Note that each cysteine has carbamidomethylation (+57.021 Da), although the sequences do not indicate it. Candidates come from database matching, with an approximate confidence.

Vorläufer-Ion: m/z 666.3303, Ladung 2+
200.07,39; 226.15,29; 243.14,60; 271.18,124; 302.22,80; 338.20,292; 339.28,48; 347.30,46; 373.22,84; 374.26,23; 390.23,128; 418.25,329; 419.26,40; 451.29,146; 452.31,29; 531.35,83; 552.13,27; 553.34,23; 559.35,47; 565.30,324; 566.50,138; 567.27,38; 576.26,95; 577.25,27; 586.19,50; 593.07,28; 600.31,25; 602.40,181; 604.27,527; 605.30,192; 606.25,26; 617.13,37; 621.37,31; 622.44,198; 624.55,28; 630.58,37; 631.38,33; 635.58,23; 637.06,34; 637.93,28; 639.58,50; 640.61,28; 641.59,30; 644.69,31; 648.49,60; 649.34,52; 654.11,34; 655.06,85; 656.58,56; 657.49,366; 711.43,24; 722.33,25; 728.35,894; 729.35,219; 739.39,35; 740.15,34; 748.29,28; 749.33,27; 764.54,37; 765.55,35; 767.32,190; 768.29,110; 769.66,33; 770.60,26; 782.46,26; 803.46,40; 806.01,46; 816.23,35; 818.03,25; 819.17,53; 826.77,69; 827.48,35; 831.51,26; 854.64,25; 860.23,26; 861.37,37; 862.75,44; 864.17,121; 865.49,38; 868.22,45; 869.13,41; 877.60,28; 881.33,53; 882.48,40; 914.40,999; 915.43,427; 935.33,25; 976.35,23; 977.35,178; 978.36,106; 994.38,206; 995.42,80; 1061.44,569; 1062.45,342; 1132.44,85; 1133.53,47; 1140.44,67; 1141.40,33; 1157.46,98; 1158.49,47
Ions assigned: y2 +YR at 338.20; y3 +L at 451.29; y4 +N at 565.30; y5 +Y at 728.35; y6 +W at 914.40; y7 +F at 1061.44; y7^2 at 531.35; y8 +A at 1132.44; y9^2 +A at 602.40; b3 +GAA at 200.07; b4 +A at 271.18; b5 +F at 418.25; b6 +W at 604.27; b7 +Y at 767.32; b8 +N at 881.33; b9 +L at 994.38; b10 +Y at 1157.46; b6-18 at 586.19; b9-18 at 976.35; b9-17 at 977.35; b10-17 at 1140.44; a4 at 243.14; a5 at 390.23; a6 at 576.26; prec-18^2 at 657.49; b5 isotope at 419.26; y3 isotope at 452.31; y4 isotope at 566.50; b6 isotope at 605.30; y5 isotope at 729.35; b7 isotope at 768.29; y6 isotope at 915.43; b9-17 isotope at 978.36; b9 isotope at 995.42; y7 isotope at 1062.45; y8 isotope at 1133.53; b10-17 isotope at 1141.40; b10 isotope at 1158.49
Putative peptide: GAAAFWYNLYR - 99%
Mods: none; Theoretical neutral mass: 1330.6459 Da; Share of listed intensity explained: 76%; Cleavages seen: 9 of 10; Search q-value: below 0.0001; Precursor neutral mass: 1330.646 Da; Residues whose order the peaks leave open: G1-A2

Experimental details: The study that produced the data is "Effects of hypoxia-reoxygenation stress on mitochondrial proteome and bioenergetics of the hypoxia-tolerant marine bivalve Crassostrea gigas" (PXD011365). The sample material stems from Magallana gigas. Sample details: material: gill mitochondria; extract: phosphoprotein-enriched mitochondrial proteins. Cleavage enzyme: trypsin. The fragment scans are low resolution (about ±0.5 m/z).